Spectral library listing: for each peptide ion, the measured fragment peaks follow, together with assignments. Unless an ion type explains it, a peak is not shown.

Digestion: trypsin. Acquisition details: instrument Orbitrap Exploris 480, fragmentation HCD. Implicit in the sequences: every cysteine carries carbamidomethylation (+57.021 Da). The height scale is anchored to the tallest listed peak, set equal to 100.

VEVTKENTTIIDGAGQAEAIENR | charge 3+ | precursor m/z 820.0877
129.066 9 internal GA
173.055 8 internal DG
175.118 57 y1+
185.127 7 internal AI
186.086 17 internal GQ
200.102 7 internal QA
201.086 7 internal AE
201.122 39 a2+
215.138 10 internal TI
216.097 10 internal NT
229.117 68 b2+
230.148 8 internal TK
244.092 14 internal EN
257.124 8 internal AGQ
258.145 7 internal KE
286.139 12 internal IDG
289.159 30 y2+
301.111 10 internal DGAG
328.185 8 b3+
357.173 7 internal IEN
400.180 7 internal QAEA
418.204 36 y3+
429.231 8 b4+
456.726 7 y8-H2O++
492.751 21 b9-H2O++
531.284 23 y4+
549.292 12 b10-H2O++
557.332 26 b5+
602.322 45 y5+
731.364 50 y6+
756.382 14 b15-NH3++
784.387 7 y7-H2O+
802.400 100 y7+
901.463 11 b8+
913.440 7 y8-NH3+
930.455 30 y8+
970.452 12 y9-NH3+
984.489 31 b9-H2O+
987.481 91 y9+
1002.498 19 b9+
1058.520 14 y10+
1097.568 16 b10-H2O+
1115.548 62 y11+
1213.549 9 y12-NH3+
1230.569 46 y12+
1343.651 23 y13+
P(correct): 99%

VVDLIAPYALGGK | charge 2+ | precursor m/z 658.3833
129.102 100 y1-H2O+
130.086 33 y1-NH3+
136.075 58 imm Y
147.112 58 y1+
171.148 69 a2+
186.124 10 y2-H2O+
187.107 8 y2-NH3+
199.144 34 b2+
228.133 9 internal LGG
242.149 10 internal ALG
261.156 19 y3+
314.170 72 b3+
328.186 15 internal VDL
332.158 16 internal APY
342.203 13 internal DLI
374.238 16 y4+
427.257 14 b4+
705.391 56 y7+
776.425 55 y8+
1117.618 32 y11+
P(correct): 99%

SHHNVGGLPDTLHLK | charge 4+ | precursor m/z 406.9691
110.071 87 imm H
129.102 100 y1-H2O+
130.086 42 y1-NH3+
147.112 76 y1+
225.097 18 b2+
238.602 18 b4++
260.196 32 y2+
314.132 8 internal PDT
344.144 17 b3-H2O+
345.155 23 b7++
352.196 11 internal TLH
362.154 30 b3+
397.254 32 y3+
401.698 19 b8++
403.228 12 y7-H2O++
412.236 44 y7++
476.198 34 b4+
510.339 10 y4+
564.274 13 internal PDTLH
611.385 18 y5+
672.290 8 b7-NH3+
677.361 10 internal PDTLHL
689.310 35 b7+
726.410 30 y6+
802.387 11 b8+
805.447 9 y7-H2O+
823.459 26 y7+
P(correct): 99%

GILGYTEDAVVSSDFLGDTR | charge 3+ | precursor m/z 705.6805
120.080 100 imm F
136.074 47 imm Y
143.117 50 a2+
159.075 7 internal DA-CO
169.096 8 internal VS-H2O
171.111 27 b2+
175.118 16 y1+
187.070 6 internal DA
187.106 15 internal VS
189.085 7 internal DT-CO
199.179 10 internal IL-CO
213.085 8 internal TE-H2O
217.080 8 internal DT
227.173 6 internal IL
231.096 6 internal TE
233.164 10 internal FL-CO
261.158 10 internal FL
272.085 6 internal SSD-H2O
276.164 73 y2+
286.140 6 internal DAV
290.096 7 internal SSD
341.217 6 b4+
346.121 7 internal TED
376.181 8 internal DFL
391.191 8 y3+
417.156 6 internal TEDA
448.211 43 y4+
561.296 30 y5+
708.360 34 y6+
823.385 24 y7+
831.381 8 b8-H2O+
902.424 10 b9-H2O+
910.418 27 y8+
920.429 13 b9+
979.449 7 y9-H2O+
997.446 61 y9+
1001.484 7 b10-H2O+
1019.488 10 b10+
1096.517 35 y10+
1195.582 7 y11+
P(correct): 99%